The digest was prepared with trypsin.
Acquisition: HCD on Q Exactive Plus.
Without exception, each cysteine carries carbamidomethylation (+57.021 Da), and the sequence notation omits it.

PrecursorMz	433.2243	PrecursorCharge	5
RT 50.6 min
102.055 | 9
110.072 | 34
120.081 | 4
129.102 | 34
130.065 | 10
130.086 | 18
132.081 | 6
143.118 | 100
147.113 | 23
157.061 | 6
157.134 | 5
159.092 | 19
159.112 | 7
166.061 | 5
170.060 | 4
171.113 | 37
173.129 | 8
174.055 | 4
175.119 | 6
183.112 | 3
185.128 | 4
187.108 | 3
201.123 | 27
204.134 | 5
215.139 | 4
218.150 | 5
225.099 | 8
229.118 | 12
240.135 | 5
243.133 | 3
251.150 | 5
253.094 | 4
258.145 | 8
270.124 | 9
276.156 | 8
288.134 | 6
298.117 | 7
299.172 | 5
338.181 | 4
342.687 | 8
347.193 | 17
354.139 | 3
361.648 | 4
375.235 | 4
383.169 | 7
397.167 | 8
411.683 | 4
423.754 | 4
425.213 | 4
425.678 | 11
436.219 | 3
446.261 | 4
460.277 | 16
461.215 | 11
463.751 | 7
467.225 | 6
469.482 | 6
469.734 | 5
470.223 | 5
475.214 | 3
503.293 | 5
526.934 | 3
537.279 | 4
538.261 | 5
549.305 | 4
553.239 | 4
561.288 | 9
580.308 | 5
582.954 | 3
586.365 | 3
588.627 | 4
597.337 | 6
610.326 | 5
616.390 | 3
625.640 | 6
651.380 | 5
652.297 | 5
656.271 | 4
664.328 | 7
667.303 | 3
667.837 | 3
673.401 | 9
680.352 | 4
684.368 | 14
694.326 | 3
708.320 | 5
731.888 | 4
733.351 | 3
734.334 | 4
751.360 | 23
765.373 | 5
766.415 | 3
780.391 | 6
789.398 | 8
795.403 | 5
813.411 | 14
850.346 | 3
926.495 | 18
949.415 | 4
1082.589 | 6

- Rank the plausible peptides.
  VAVEWDKDHGVLESHLAEK
How sure: near certain
Close rivals: n/a

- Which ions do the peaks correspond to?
  y1 147.11, y2 276.16, y3 347.19, y4 460.28, y5 597.34, y5 2+ 299.17, y6 684.37, y6 2+ 342.69, y7 813.41, y8 926.50, y8 2+ 463.75, y10 1082.59, y11 2+ 610.33, y12 2+ 667.84, y13 2+ 731.89, y14 2+ 789.40, y15 3+ 588.63, b2 171.11, y1-H2O 129.10, y1-NH3 130.09, y2-H2O 258.15, y5-NH3 580.31, y7-H2O 795.40, y14-H2O 2+ 780.39, a2 143.12, int(LA-CO) 157.13, int(LA) 185.13, int(VE-CO) 201.12, int(LE-CO) 215.14, int(SH) 225.10, int(VE) 229.12, int(LE) 243.13, int(HL) 251.15, int(DH) 253.09, int(SHL) 338.18, int(ESH) 354.14, int(LESH) 467.23, E immonium 102.06, H immonium 110.07, W immonium 159.09

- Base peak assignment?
  That peak, m/z 143.118, is a2: the first 2 residues (VA), charge 1+, minus CO.

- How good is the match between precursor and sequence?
  Using the theoretical m/z of 433.2234, one obtains an error of +2.2 ppm.

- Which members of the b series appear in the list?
  b2.

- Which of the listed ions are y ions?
  y1, y2, y3, y4, y5, y6, y7, y8, y10, y11, y12, y13, y14 and y15.